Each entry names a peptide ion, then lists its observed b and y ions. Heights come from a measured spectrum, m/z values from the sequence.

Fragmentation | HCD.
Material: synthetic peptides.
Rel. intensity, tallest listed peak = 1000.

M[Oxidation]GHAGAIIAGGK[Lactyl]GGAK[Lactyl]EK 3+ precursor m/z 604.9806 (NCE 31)
661.352, 1000 y6
654.303, 565 b7
769.393, 332 b16++
147.113, 328 y1
767.387, 291 b8
541.219, 274 b6
975.511, 225 y9
861.468, 172 y7
276.155, 149 y2
431.237, 142 y7++
604.330, 137 y5
1046.548, 132 y10
918.489, 130 y8
476.271, 106 y3
547.309, 103 y4
488.259, 90 y9++
448.226, 44 b10++
413.160, 43 b4
838.424, 42 b9
342.123, 39 b3
384.197, 31 b8++
327.655, 21 b7++
470.182, 21 b5
952.467, 19 b11
672.380, 9 y13++
459.748, 8 y8++
1159.632, 7 y11

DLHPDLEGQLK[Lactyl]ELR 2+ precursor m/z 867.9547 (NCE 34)
1369.732, 1000 y11
366.177, 492 b3
1157.652, 225 y9
915.526, 177 y7
175.119, 171 y1
1044.568, 107 y8
288.203, 93 y2
1272.679, 88 y10
753.899, 64 y12++
685.370, 31 y11++
617.362, 27 y4

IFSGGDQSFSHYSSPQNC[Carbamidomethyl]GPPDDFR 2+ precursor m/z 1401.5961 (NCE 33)
322.187, 1000 y2
1302.553, 509 y11
175.119, 424 y1
1389.585, 372 y12
1476.617, 362 y13
437.214, 247 y3
1639.681, 235 y14
746.347, 210 y6
552.241, 161 y4

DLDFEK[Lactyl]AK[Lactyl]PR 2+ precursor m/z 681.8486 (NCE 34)
543.325, 1000 y4
743.441, 941 y5
272.172, 923 y2
872.484, 859 y6
1134.579, 835 y8
1019.552, 599 y7
472.288, 569 y3
344.145, 567 b3
229.118, 517 b2
175.119, 278 y1
491.214, 54 b4
510.280, 43 y7++
620.256, 35 b5
372.224, 30 y5++
820.372, 28 b6
891.409, 20 b7

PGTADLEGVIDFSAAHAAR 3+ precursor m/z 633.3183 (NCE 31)
175.119, 1000 y1
840.410, 575 b9
830.427, 422 y8
945.454, 329 y9
454.252, 264 y4
342.183, 229 y7++
525.289, 227 y5
684.320, 221 b7
317.193, 210 y3
442.193, 180 b5
1058.538, 161 y10
473.230, 160 y9++
741.341, 159 b8
683.358, 148 y7
672.339, 130 y13++
1068.521, 124 b11
596.326, 105 y6
246.156, 98 y2
786.394, 95 y15++
256.129, 91 b3
298.667, 88 y6++
555.277, 66 b6
227.630, 57 y4++
1214.628, 42 y12
607.817, 27 y12++
579.307, 20 y11++
821.913, 19 y16++
862.418, 16 b18++
327.166, 15 b4
529.773, 12 y10++
1343.670, 10 y13

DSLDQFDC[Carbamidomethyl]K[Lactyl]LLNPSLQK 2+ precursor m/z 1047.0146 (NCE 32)
572.340, 1000 y5
686.383, 502 y6
799.467, 316 y7
147.113, 230 y1
431.177, 169 b4
1112.667, 166 y9
912.551, 163 y8
559.236, 153 b5
203.066, 143 b2
475.287, 105 y4
706.304, 92 b6
388.255, 68 y3
275.171, 62 y2
981.362, 52 b8
647.785, 50 b10++
821.331, 37 b7
1407.646, 30 b11
853.391, 26 b14++
1777.879, 24 y14
636.853, 24 y10++
1521.689, 19 b12
809.875, 17 b13++
831.930, 15 y13++
889.443, 13 y14++